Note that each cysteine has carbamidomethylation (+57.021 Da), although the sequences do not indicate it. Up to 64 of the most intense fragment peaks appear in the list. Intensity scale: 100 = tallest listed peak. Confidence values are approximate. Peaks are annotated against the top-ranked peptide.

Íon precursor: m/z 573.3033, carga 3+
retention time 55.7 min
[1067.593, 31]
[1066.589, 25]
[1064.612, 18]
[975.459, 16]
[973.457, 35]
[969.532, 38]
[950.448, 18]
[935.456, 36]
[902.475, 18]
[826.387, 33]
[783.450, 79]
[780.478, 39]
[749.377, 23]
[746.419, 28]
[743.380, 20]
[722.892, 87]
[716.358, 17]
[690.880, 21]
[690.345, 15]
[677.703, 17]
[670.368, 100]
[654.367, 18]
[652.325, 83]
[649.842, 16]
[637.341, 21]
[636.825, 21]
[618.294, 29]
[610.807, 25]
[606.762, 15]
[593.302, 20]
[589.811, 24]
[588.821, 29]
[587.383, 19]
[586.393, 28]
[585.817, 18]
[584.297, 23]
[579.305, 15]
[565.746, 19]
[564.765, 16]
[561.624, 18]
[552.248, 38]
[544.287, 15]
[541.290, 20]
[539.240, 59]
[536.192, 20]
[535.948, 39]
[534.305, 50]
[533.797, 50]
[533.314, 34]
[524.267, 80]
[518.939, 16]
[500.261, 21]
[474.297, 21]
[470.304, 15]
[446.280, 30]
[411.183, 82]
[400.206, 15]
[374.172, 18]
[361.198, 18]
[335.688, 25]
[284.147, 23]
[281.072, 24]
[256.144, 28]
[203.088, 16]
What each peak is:
670.37	y5+
722.89	y11++
652.33	b5+
411.18	b3+
524.27	b4+
783.45	y6+
539.24	int(CHLQ)
533.80	y8++
969.53	y7+
935.46	b7+
533.31	y4+
1067.59	y8+ iso1
446.28	y3+
588.82	y9-H2O++
1066.59	y8+
335.69	y5++
749.38	b6+
584.30	b9-H2O++
636.83	b10++
593.30	b9++
654.37	y10++
Proposed sequence: ICHLQPWIHSWLK - 0.99
Calculated mass: 1716.8923 Da
Precursor mass error: -2.4 ppm
Share of listed intensity explained: 50%
Measured neutral mass: 1716.888 Da

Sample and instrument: Sample from Adineta vaga. The sample: material: whole animal soluble protein extract. Proteolysis was carried out with trypsin. The instrument used was timsTOF Pro.